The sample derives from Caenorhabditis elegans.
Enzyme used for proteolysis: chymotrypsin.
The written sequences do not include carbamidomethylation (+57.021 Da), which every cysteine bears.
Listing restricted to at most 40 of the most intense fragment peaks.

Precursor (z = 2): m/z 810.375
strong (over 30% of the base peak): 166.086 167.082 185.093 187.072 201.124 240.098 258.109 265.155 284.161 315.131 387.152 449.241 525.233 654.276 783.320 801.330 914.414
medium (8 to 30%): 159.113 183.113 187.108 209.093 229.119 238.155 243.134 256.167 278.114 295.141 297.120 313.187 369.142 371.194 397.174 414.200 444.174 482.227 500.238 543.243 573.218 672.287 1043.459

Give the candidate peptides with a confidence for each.
1. EVGEQEEIEQPSVF, 99%

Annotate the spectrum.
166.086 (y1), 201.124 (a2), 229.119 (b2), 265.155 (y2), 284.161 (internal PSV), 297.120 (internal GEQ-H2O), 315.131 (internal GEQ), 369.142 (internal EQE-H2O), 371.194 (internal IEQ), 387.152 (internal EQE), 397.174 (b4-H2O), 414.200 (internal VGEQ), 444.174 (internal GEQE), 449.241 (y4), 500.238 (internal QEEI), 525.233 (b5-H2O), 543.243 (b5), 654.276 (b6-H2O), 672.287 (b6), 783.320 (b7-H2O), 801.330 (b7), 914.414 (b8), 1043.459 (b9)